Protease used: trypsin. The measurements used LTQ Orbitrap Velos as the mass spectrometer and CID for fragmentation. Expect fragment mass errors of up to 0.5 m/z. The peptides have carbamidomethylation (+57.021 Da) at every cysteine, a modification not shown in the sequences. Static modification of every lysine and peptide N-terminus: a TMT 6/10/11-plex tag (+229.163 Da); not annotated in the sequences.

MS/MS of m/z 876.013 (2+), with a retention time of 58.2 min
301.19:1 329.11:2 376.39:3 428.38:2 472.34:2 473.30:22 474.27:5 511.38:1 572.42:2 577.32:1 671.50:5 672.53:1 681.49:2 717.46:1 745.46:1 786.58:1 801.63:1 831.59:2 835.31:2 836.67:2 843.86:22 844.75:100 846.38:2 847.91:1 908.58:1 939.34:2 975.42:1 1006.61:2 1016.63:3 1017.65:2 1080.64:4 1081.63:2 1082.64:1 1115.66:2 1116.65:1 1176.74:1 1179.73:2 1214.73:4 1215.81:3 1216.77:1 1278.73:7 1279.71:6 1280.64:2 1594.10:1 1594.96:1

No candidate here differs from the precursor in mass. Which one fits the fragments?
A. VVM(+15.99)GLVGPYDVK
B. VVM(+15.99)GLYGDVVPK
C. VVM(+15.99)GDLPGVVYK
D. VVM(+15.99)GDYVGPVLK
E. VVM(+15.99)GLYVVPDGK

Choice B, VVM(+15.99)GLYGDVVPK.

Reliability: secure
Fragment ions:
y1: 376.39
y2: 473.30
y2 13C: 474.27
y3: 572.42
y4: 671.50
y4 13C: 672.53
b6: 908.58
y7: 1006.61
b8: 1080.64
b8 13C: 1081.63
b9: 1179.73
b10: 1278.73
b10 13C: 1279.71